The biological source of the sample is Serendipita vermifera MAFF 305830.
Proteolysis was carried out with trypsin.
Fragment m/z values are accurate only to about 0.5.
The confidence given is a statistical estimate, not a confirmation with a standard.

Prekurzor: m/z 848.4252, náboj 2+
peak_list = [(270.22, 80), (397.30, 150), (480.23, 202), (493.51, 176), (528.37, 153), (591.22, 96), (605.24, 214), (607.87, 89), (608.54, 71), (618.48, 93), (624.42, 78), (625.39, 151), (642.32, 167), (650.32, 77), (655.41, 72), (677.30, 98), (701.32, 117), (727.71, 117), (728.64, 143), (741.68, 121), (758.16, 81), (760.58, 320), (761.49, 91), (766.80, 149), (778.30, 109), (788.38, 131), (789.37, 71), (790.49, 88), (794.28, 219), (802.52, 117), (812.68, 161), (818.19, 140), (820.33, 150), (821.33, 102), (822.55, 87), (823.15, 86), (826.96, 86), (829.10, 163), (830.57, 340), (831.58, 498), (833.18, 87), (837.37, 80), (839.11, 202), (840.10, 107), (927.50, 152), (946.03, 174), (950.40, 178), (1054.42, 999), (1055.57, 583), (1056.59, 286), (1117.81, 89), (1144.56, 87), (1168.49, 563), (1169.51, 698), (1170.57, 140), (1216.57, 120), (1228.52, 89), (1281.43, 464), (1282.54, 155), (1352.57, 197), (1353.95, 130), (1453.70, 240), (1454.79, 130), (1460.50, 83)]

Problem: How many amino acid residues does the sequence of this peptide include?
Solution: Peptide length = 15 residues.

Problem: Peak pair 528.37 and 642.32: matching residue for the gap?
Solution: The spacing comes out at 113.95. That corresponds to asparagine (N), residue mass 114.04.

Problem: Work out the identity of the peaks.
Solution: y(4) 480.23; b(5) 528.37; b(6)-H2O 624.42; b(6)-NH3 625.39; b(6) 642.32; y(7) 794.28; y(9) 1054.42; y(9) M+1 1055.57; y(10) 1168.49; b(11) 1216.57; y(11) 1281.43; y(11) M+1 1282.54; y(12) 1352.57; y(13) 1453.70; y(13) M+1 1454.79; b(13)-H2O 1460.50

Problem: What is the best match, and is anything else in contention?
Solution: NQTALNPYNTVFDAK, probability 0.99

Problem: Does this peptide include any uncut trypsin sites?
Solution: No missed cleavages.

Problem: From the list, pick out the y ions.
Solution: y4, y7, y9, y10, y11, y12 and y13.

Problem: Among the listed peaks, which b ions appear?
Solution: b5, b6 and b11.

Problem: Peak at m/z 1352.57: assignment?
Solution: The peak at m/z 1352.57 is the ion y(12), which here means the last 12 residues (ALNPYNTVFDAK), charge 1+.